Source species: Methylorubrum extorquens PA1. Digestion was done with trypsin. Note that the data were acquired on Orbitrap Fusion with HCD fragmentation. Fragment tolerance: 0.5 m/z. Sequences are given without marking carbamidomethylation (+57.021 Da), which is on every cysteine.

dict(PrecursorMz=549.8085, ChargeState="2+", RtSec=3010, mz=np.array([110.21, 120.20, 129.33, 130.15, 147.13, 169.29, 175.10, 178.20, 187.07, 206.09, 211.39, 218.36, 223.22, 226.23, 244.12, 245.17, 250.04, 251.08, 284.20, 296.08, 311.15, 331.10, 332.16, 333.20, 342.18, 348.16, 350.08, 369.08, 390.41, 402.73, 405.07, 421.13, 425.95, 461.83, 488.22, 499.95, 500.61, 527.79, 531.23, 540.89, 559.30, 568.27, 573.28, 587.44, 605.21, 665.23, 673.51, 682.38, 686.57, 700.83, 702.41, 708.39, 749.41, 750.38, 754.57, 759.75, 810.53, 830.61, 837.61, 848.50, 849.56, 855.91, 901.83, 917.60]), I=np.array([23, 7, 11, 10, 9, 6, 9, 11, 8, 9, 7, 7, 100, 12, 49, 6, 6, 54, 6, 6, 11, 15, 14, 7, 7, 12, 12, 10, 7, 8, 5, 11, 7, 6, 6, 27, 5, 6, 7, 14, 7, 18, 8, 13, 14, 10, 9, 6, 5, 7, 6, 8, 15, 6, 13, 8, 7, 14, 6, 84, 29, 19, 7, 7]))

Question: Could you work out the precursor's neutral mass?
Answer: M = (m/z − 1.00728) × 2 = 1097.602 Da.

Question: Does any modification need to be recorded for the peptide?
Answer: No reportable modification.

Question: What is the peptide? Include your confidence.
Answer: HIVAFWTPK
Estimated confidence: confident, 99%

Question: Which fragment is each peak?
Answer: a2 223.22 | y7 848.50 | b2 251.08 | y2 244.12 | y7 13C 849.56 | b5 568.27 | y6 749.41 | p-H2O^2 540.89 | y2-H2O 226.23 | b3 350.08 | b4 421.13 | y1 147.13 | imm F 120.20 | y4 531.23 | y6 13C 750.38